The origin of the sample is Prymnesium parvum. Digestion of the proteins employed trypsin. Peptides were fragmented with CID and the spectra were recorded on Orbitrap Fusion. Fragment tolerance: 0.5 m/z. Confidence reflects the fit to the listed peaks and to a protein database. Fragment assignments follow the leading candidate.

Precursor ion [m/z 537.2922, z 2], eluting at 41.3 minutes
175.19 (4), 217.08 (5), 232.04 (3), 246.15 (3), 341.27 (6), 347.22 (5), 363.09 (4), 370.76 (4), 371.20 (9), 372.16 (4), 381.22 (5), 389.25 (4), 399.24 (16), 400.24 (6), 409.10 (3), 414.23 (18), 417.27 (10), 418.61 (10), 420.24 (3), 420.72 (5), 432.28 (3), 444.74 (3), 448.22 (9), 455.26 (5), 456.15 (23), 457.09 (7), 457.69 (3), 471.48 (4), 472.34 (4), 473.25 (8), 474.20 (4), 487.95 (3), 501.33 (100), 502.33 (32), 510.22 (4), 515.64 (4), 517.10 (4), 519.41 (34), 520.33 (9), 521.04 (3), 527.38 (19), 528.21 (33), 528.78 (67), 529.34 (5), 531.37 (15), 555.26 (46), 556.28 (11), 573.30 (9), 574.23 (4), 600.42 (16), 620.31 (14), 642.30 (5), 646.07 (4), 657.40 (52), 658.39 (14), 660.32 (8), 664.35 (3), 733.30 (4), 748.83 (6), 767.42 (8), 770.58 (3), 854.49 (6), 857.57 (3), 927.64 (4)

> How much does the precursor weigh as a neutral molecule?
Evaluating 2 × (m/z − 1.00728) gives 1072.570 Da.

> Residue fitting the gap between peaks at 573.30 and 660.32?
The interval measures 87.02 and matches serine (S), residue mass 87.03.

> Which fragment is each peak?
[(246.15, "y2"), (414.23, "y4"), (501.33, "y5"), (600.42, "y6"), (657.40, "y7"), (770.58, "y8"), (857.57, "y9"), (473.25, "y10++"), (217.08, "b2"), (417.27, "b4"), (573.30, "b6"), (660.32, "b7"), (399.24, "b4-H2O"), (456.15, "b5-H2O"), (555.26, "b6-H2O"), (642.30, "b7-H2O"), (389.25, "a4"), (528.78, "prec-H2O++"), (400.24, "b4-H2O isotope"), (457.09, "b5-H2O isotope"), (502.33, "y5 isotope"), (556.28, "b6-H2O isotope"), (574.23, "b6 isotope"), (658.39, "y7 isotope")]

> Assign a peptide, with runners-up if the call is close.
ESSLGVSPAVK
Conf.: 99%

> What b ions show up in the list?
b2, b4, b6 and b7.